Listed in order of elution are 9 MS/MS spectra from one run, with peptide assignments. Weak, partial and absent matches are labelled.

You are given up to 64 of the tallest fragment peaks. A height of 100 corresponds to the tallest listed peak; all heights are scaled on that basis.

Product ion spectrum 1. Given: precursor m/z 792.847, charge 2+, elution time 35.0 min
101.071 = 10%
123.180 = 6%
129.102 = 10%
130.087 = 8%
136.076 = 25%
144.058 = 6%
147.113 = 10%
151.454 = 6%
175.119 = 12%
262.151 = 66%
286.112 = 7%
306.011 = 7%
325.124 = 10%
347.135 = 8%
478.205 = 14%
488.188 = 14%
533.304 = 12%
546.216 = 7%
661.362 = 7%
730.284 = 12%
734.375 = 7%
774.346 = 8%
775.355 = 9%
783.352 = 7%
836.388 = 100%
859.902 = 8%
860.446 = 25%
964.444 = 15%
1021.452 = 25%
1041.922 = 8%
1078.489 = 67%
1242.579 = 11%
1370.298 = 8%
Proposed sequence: GGGGGGYGGGAPAAGYDSR selected as M+1 (90%)
What each peak is: 175.119 [y1]; 262.151 [y2]; 836.388 [y8]; 964.444 [y10]; 1078.489 [y12]; 286.112 [b5]; 325.124 [b6-H2O]; 488.188 [b7-H2O]; 730.284 [b11-H2O]; 136.076 [Imm-Y]

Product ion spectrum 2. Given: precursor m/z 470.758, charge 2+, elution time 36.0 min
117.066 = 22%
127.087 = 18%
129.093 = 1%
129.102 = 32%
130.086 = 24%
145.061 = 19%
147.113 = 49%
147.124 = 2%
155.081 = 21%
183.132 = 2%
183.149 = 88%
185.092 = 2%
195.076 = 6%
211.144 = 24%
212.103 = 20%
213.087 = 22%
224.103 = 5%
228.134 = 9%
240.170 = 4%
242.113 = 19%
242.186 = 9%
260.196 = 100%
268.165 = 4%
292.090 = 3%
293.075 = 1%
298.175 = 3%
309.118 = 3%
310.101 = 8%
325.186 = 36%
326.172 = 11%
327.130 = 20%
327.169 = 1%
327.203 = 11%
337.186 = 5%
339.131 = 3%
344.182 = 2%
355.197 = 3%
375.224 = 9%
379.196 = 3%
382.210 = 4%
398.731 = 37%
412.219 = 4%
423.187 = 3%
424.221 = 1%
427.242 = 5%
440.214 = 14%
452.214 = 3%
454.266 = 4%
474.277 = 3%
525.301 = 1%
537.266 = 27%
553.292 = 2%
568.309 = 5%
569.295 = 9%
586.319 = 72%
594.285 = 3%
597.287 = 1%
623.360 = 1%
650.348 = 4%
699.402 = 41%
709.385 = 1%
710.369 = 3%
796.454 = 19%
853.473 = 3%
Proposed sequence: SGPINPDIK (99%)
What each peak is: 147.113 [y1]; 260.196 [y2]; 375.224 [y3]; 586.319 [y5]; 699.402 [y6]; 796.454 [y7]; 398.731 [y7(2+)]; 853.473 [y8]; 427.242 [y8(2+)]; 145.061 [b2]; 242.113 [b3]; 355.197 [b4]; 129.102 [y1-H2O]; 130.086 [y1-NH3]; 242.186 [y2-H2O]; 454.266 [y4-H2O]; 568.309 [y5-H2O]; 569.295 [y5-NH3]; 224.103 [b3-H2O]; 337.186 [b4-H2O]; 452.214 [b5-NH3]; 117.066 [a2]; 327.203 [a4]; 127.087 [internal-GP-CO]; 155.081 [internal-GP]; 183.149 [internal-PI-CO]; 185.092 [internal-PD-CO]; 211.144 [internal-PI]; 212.103 [internal-NP]; 213.087 [internal-PD]; 228.134 [internal-IN]; 268.165 [internal-GPI]; 325.186 [internal-PIN]; 326.172 [internal-PDI]; 327.130 [internal-NPD]; 382.210 [internal-GPIN]; 440.214 [internal-INPD]; 537.266 [internal-PINPD]; 650.348 [internal-PINPDI]

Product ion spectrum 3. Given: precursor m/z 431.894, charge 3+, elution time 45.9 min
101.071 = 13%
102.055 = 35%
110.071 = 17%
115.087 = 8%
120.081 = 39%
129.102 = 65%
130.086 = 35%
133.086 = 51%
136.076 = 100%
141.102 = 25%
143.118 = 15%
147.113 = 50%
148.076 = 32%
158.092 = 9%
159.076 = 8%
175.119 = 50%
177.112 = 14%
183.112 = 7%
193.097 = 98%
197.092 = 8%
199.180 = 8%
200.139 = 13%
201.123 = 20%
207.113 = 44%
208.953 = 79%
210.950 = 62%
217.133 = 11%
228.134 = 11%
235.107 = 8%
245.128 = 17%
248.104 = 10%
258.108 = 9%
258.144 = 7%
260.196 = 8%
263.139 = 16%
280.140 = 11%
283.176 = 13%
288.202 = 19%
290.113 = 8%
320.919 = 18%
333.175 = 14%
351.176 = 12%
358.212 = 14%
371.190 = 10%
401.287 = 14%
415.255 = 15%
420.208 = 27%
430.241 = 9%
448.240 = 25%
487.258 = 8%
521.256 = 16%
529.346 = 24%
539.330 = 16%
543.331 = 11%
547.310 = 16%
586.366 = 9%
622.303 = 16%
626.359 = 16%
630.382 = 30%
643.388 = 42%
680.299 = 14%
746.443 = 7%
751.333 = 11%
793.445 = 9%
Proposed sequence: (+57.02)-KPFLETTSGEK (35%) or K(+57.02)PFLETTSGEK (10%) or none of these (55%)
Localization is not certain.
What each peak is (best match): 147.113 [y1]; 333.175 [y3]; 420.208 [y4]; 521.256 [y5]; 622.303 [y6]; 283.176 [b2]; 430.241 [b3]; 543.331 [b4]; 129.102 [y1-H2O]; 130.086 [y1-NH3]; 258.144 [y2-H2O]; 133.086 [b2-H2O(2+)]; 207.113 [b3-NH3(2+)]; 358.212 [internal-PFL]; 102.055 [Imm-E]; 120.081 [Imm-F]

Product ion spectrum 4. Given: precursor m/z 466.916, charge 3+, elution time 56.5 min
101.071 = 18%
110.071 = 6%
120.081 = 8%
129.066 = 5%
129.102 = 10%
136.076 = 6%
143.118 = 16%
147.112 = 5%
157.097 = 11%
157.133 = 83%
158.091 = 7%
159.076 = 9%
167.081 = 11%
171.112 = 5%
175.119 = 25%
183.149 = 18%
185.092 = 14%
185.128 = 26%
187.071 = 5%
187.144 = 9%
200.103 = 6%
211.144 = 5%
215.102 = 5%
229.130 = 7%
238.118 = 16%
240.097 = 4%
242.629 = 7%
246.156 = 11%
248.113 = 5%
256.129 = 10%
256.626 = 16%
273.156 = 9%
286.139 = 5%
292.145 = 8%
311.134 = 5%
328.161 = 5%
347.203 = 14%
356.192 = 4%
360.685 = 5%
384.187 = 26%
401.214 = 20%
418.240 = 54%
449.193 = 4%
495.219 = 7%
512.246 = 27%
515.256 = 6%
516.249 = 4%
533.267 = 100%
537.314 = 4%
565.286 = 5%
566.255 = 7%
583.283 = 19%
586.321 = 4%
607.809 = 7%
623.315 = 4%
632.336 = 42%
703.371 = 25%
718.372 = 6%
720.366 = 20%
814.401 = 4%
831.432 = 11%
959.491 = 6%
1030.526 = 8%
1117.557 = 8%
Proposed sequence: ALPSAQQAVDATAR (99%)
What each peak is: 175.119 [y1]; 246.156 [y2]; 347.203 [y3]; 418.240 [y4]; 533.267 [y5]; 632.336 [y6]; 703.371 [y7]; 831.432 [y8]; 959.491 [y9]; 1030.526 [y10]; 1117.557 [y11]; 607.809 [y12(2+)]; 185.128 [b2]; 158.091 [y1-NH3]; 229.130 [y2-NH3]; 401.214 [y4-NH3]; 515.256 [y5-H2O]; 814.401 [y8-NH3]; 157.133 [a2]; 143.118 [internal-AV-CO]; 157.097 [internal-PS-CO]; 159.076 [internal-SA]; 167.081 [internal-PS-H2O]; 171.112 [internal-AV]; 183.149 [internal-LP-CO]; 185.092 [internal-PS]; 187.071 [internal-DA]; 200.103 [internal-AQ]; 211.144 [internal-LP]; 215.102 [internal-VD]; 238.118 [internal-PSA-H2O]; 256.129 [internal-PSA]; 286.139 [internal-AVD]; 328.161 [internal-AQQ]; 384.187 [internal-PSAQ]; 512.246 [internal-PSAQQ]; 583.283 [internal-PSAQQA]; 101.071 [Imm-Q]

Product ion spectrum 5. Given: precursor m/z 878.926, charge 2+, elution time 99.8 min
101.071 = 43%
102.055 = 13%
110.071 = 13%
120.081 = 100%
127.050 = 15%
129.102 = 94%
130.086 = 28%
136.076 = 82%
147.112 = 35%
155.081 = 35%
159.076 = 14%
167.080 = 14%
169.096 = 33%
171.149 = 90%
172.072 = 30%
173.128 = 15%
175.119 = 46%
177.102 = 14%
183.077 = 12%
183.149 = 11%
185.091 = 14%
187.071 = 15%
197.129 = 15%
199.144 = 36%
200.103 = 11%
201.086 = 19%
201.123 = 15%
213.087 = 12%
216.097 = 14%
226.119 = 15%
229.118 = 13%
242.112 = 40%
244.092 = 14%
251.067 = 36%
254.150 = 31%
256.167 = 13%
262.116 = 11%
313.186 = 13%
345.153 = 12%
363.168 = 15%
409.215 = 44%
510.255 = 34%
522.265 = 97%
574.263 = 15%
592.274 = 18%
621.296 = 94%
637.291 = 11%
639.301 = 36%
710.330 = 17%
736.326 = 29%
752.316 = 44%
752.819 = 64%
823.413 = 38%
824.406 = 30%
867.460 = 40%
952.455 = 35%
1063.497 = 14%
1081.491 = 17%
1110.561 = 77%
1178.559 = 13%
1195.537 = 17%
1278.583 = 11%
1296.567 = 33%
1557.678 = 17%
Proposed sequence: VVGGFTNEELAETFDK selected as M+1 (99%)
What each peak is: 147.112 [y1]; 409.215 [y3]; 510.255 [y4]; 639.301 [y5]; 710.330 [y6]; 823.413 [y7]; 952.455 [y8]; 1081.491 [y9]; 1195.537 [y10]; 1557.678 [y14]; 199.144 [b2]; 256.167 [b3]; 313.186 [b4]; 129.102 [y1-H2O]; 130.086 [y1-NH3]; 621.296 [y5-H2O]; 1063.497 [y9-H2O]; 1278.583 [y11-H2O]; 171.149 [a2]; 262.116 [internal-GGF]; 345.153 [internal-FTN-H2O]; 363.168 [internal-FTN]; 102.055 [Imm-E]; 120.081 [Imm-F]

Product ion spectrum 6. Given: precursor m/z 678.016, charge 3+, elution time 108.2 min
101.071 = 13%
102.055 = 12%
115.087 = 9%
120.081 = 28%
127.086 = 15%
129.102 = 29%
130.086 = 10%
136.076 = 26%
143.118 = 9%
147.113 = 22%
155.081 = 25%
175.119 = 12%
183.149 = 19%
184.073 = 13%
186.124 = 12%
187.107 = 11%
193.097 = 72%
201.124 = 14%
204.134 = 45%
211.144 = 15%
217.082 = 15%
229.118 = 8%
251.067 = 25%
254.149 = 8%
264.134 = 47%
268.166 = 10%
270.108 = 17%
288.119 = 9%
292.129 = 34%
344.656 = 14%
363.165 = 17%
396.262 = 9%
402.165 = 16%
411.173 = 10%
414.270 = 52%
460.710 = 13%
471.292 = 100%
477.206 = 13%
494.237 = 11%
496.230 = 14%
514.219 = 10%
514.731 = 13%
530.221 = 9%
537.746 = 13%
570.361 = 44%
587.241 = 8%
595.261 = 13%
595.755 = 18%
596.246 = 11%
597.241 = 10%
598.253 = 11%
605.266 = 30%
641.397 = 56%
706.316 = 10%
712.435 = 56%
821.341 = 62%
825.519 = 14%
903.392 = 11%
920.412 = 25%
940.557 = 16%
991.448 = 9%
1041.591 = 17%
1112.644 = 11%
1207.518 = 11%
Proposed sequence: (+57.02)-YAANQTDVATDLAAVGPLGK (70%) or none of these (30%)
What each peak is: 147.113 [y1]; 204.134 [y2]; 414.270 [y4]; 471.292 [y5]; 570.361 [y6]; 641.397 [y7]; 712.435 [y8]; 825.519 [y9]; 1041.591 [y11]; 292.129 [b2]; 363.165 [b3]; 477.206 [b4]; 605.266 [b5]; 706.316 [b6]; 821.341 [b7]; 920.412 [b8]; 991.448 [b9]; 1207.518 [b11]; 129.102 [y1-H2O]; 130.086 [y1-NH3]; 186.124 [y2-H2O]; 187.107 [y2-NH3]; 396.262 [y4-H2O]; 903.392 [b8-NH3]; 193.097 [a1]; 264.134 [a2]; 127.086 [internal-GP-CO]; 155.081 [internal-GP]; 183.149 [internal-PL-CO]; 201.124 [internal-DL-CO]; 211.144 [internal-PL]; 217.082 [internal-TD]; 229.118 [internal-DL]; 254.149 [internal-VGP]; 268.166 [internal-GPL]; 270.108 [internal-ATD-H2O]; 288.119 [internal-ATD]; 101.071 [Imm-Q]; 136.076 [Imm-Y]

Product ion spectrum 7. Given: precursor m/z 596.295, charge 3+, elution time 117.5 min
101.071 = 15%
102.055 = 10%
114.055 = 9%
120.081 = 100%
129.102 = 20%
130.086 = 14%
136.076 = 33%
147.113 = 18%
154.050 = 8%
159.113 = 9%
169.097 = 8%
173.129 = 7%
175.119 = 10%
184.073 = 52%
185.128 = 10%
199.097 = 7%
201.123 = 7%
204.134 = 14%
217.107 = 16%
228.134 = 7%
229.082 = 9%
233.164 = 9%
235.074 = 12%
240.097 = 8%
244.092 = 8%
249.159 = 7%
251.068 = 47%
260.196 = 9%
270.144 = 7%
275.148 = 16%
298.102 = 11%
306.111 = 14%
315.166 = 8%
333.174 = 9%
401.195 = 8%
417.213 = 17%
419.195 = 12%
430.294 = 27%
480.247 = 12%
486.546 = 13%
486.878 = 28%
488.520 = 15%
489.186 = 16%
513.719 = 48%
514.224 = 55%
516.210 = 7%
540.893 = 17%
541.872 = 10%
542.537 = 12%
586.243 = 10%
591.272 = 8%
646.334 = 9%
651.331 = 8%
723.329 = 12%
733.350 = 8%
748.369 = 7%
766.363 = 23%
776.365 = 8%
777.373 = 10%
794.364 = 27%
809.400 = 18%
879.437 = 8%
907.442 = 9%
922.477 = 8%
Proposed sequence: SM(+15.99)AILNSFIADQFE(+57.02)K (75%) or none of these (25%)
What each peak is: 147.113 [y1]; 333.174 [y2]; 480.247 [y3]; 723.329 [y5]; 794.364 [y6]; 907.442 [y7]; 235.074 [b2]; 306.111 [b3]; 419.195 [b4]; 733.350 [b7]; 129.102 [y1-H2O]; 130.086 [y1-NH3]; 315.166 [y2-H2O]; 591.272 [y4-NH3]; 776.365 [y6-H2O]; 101.071 [Imm-Q]; 120.081 [Imm-F]

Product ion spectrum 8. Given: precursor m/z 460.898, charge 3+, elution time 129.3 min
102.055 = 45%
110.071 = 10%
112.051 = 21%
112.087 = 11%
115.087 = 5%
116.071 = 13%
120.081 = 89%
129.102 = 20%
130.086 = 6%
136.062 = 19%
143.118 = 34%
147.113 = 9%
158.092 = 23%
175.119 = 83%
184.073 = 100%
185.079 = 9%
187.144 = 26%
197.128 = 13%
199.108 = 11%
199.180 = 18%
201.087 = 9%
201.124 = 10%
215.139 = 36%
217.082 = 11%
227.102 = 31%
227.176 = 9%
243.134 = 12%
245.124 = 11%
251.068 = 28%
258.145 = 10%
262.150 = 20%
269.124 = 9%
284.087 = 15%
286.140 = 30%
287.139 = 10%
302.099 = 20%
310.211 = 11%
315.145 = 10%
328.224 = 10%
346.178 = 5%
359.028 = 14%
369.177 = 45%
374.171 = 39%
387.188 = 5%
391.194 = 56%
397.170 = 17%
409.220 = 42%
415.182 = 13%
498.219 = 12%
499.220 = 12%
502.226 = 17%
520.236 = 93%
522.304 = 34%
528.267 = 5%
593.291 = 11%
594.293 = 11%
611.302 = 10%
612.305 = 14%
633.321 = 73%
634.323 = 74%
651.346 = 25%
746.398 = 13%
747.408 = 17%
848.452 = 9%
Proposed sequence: (+57.02)-LDPEFAELFSR (65%) or LD(+57.02)PEFAELFSR (10%) or none of these (25%)
Localization is not certain.
What each peak is (best match): 175.119 [y1]; 262.150 [y2]; 409.220 [y3]; 522.304 [y4]; 651.346 [y5]; 286.140 [b2]; 158.092 [y1-NH3]; 245.124 [y2-NH3]; 634.323 [y5-NH3]; 143.118 [a1]; 258.145 [a2]; 374.171 [internal-PEF]; 102.055 [Imm-E]; 112.087 [Imm-R-NH3]; 120.081 [Imm-F]

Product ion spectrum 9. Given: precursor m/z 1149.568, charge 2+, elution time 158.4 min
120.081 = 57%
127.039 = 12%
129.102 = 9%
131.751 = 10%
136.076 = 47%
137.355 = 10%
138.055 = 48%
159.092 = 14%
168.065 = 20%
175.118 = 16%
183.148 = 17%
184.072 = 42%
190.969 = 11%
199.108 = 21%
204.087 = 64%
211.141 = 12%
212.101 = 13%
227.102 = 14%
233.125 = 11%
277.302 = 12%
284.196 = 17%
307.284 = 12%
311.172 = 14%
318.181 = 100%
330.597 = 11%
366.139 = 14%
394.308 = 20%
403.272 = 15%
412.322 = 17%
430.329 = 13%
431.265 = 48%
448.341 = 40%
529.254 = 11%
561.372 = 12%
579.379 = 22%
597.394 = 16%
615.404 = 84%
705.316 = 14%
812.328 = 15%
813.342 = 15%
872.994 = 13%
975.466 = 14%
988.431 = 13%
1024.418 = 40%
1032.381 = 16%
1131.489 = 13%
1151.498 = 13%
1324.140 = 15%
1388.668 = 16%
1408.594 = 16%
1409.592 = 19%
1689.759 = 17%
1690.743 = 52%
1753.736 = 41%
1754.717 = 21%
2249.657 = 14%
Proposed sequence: FGIIIPLAPFGM(+15.99)PDYDETER selected as M+1 (65%) or none of these (35%)
What each peak is: 175.118 [y1]; 812.328 [y6]; 1024.418 [y8]; 318.181 [b3]; 431.265 [b4]; 1408.594 [y12-CH4SO]; 403.272 [a4]; 284.196 [internal-GII]; 120.081 [Imm-F]; 136.076 [Imm-Y]; 1409.592 [y12-CH4SO isotope]

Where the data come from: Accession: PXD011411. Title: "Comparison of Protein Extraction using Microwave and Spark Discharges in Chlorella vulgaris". The sample was taken from Chlorella vulgaris. Recorded for this sample: material: whole cells; treatment: spark discharge; extract: pellet; time: directly processed. Protein digestion was performed with trypsin. Instrument: Q Exactive; fragmentation: HCD.